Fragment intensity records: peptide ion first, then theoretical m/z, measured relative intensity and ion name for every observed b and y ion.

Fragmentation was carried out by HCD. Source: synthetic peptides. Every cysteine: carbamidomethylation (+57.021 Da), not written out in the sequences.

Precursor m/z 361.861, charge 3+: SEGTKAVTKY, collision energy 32
(182.081,999) (y(1));
(217.082,681) (b(2));
(274.103,89) (b(3));
(310.176,959) (y(2));
(355.216,240) (y(6)^2);
(405.740,61) (y(7)^2);
(411.224,737) (y(3));
(434.250,283) (y(8)^2);
(510.292,293) (y(4));
(574.283,65) (b(6));
(581.329,695) (y(5));
(709.424,280) (y(6))

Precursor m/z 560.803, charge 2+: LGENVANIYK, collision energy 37
(147.113,380) (y(1));
(171.113,686) (b(2));
(300.155,148) (b(3));
(310.176,999) (y(2));
(354.208,31) (y(6)^2);
(411.229,7) (y(7)^2);
(414.198,146) (b(4));
(423.260,281) (y(3));
(513.267,74) (b(5));
(537.303,451) (y(4));
(584.304,20) (b(6));
(608.340,967) (y(5));
(698.347,119) (b(7));
(707.409,264) (y(6));
(811.431,9) (b(8));
(821.452,304) (y(7));
(950.494,94) (y(8));
(1007.516,423) (y(9))

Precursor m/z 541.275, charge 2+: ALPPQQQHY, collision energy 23
(182.081,17) (y(1));
(185.128,36) (b(2));
(282.181,6) (b(3));
(319.140,2) (y(2));
(352.162,1) (y(5)^2);
(400.688,3) (y(6)^2);
(447.199,1) (y(3));
(449.214,999) (y(7)^2);
(505.756,4) (y(8)^2);
(575.257,1) (y(4));
(703.316,2) (y(5));
(800.369,28) (y(6));
(897.421,100) (y(7))

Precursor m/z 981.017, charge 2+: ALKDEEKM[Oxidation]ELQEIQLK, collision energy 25
(260.197,310) (y(2));
(388.255,754) (y(3));
(428.250,411) (b(4));
(501.340,490) (y(4));
(557.293,203) (b(5));
(630.382,273) (y(5));
(686.336,566) (b(6));
(758.441,326) (y(6));
(767.395,177) (y(12)^2);
(787.393,487) (b(13)^2);
(814.430,301) (b(7));
(851.422,649) (b(14)^2);
(871.525,296) (y(7));
(888.956,939) (y(14)^2);
(907.964,999) (b(15)^2);
(945.498,186) (y(15)^2);
(1000.567,240) (y(8));
(1147.603,325) (y(9));
(1275.698,273) (y(10));
(1331.651,314) (b(11));
(1460.694,377) (b(12));
(1573.778,478) (b(13))

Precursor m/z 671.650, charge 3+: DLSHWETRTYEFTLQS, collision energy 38
(106.050,311) (y(1));
(229.118,195) (b(2));
(234.108,175) (y(2));
(316.150,27) (b(3));
(435.193,161) (b(7)^2);
(453.209,287) (b(4));
(513.244,60) (b(8)^2);
(563.767,139) (b(9)^2);
(639.289,103) (b(5));
(645.299,177) (b(10)^2);
(709.820,999) (b(11)^2);
(768.331,84) (b(6));
(783.355,297) (b(12)^2);
(833.878,99) (b(13)^2);
(890.420,14) (b(14)^2);
(1025.480,21) (b(8));
(1126.528,21) (b(9));
(1289.591,12) (b(10));
(1418.634,22) (b(11))

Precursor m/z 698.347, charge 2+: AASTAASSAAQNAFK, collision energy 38
(143.081,999) (b(2));
(147.113,272) (y(1));
(230.114,320) (b(3));
(294.181,365) (y(2));
(331.161,256) (b(4));
(365.218,282) (y(3));
(375.201,24) (y(7)^2);
(402.198,133) (b(5));
(462.233,160) (y(9)^2);
(473.235,28) (b(6));
(479.261,504) (y(4));
(533.270,8) (y(11)^2);
(607.320,207) (y(5));
(678.357,349) (y(6));
(749.394,225) (y(7));
(836.426,247) (y(8));
(923.458,426) (y(9));
(994.495,333) (y(10));
(1065.532,151) (y(11));
(1166.580,33) (y(12));
(1253.612,15) (y(13))

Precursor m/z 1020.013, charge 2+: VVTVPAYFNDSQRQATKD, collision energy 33
(199.144,631) (b(2));
(262.140,117) (y(2));
(300.192,972) (b(3));
(363.187,54) (y(3));
(399.260,45) (b(4));
(434.225,34) (y(4));
(562.283,21) (y(5));
(655.310,27) (y(11)^2);
(718.384,38) (y(6));
(736.842,102) (y(12)^2);
(772.360,55) (y(13)^2);
(820.887,796) (y(14)^2);
(846.443,30) (y(7));
(870.421,101) (y(15)^2);
(920.945,41) (y(16)^2);
(933.475,274) (y(8));
(970.479,11) (y(17)^2);
(1048.502,92) (y(9));
(1162.545,143) (y(10));
(1309.613,188) (y(11));
(1472.676,119) (y(12));
(1543.714,86) (y(13));
(1640.766,999) (y(14));
(1739.835,24) (y(15));
(1840.882,32) (y(16))

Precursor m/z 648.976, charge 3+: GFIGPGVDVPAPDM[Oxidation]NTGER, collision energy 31
(175.119,863) (y(1));
(205.097,905) (b(2));
(304.162,72) (y(2));
(318.181,415) (b(3));
(361.183,78) (y(3));
(375.203,338) (b(4));
(462.231,93) (y(4));
(472.255,462) (b(5));
(503.717,119) (y(9)^2);
(529.277,87) (b(6));
(552.243,677) (y(10)^2);
(576.274,269) (y(5));
(601.777,76) (y(11)^2);
(628.345,199) (b(7));
(723.309,334) (y(6));
(743.372,411) (b(8));
(785.862,70) (y(15)^2);
(838.336,247) (y(7));
(842.441,572) (b(9));
(935.389,999) (y(8));
(944.449,101) (y(18)^2);
(1006.426,181) (y(9));
(1010.531,224) (b(11));
(1103.479,981) (y(10));
(1202.547,65) (y(11));
(1317.574,120) (y(12))